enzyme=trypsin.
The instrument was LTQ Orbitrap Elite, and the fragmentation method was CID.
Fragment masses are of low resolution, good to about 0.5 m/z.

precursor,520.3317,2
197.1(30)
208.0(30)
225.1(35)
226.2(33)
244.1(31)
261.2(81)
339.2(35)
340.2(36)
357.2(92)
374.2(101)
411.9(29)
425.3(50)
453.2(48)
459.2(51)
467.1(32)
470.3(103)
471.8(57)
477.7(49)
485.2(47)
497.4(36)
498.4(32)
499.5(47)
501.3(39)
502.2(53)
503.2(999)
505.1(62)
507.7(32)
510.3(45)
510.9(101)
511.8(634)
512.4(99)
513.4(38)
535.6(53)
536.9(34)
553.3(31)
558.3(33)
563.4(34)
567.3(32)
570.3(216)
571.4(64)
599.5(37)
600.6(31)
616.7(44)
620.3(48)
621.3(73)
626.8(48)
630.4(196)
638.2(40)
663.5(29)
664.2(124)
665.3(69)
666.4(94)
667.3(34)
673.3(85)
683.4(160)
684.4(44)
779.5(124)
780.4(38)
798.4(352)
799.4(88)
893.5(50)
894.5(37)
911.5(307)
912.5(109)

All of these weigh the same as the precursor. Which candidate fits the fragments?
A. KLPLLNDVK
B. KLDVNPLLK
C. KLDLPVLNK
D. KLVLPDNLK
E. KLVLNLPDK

Answer: C, KLDLPVLNK.

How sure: 0.99
Fragment matches: {"b_2-NH3": 225.1, "y_2-NH3": 244.1, "y_2": 261.2, "b_3-H2O": 339.2, "b_3-NH3": 340.2, "b_3": 357.2, "y_3": 374.2, "b_4-NH3": 453.2, "b_4": 470.3, "y_5-NH3": 553.3, "b_5": 567.3, "y_5": 570.3, "y_5 13C": 571.4, "b_6": 666.4, "b_6 13C": 667.3, "y_6": 683.4, "y_6 13C": 684.4, "b_7": 779.5, "y_7": 798.4, "y_7 13C": 799.4, "y_8": 911.5, "y_8 13C": 912.5}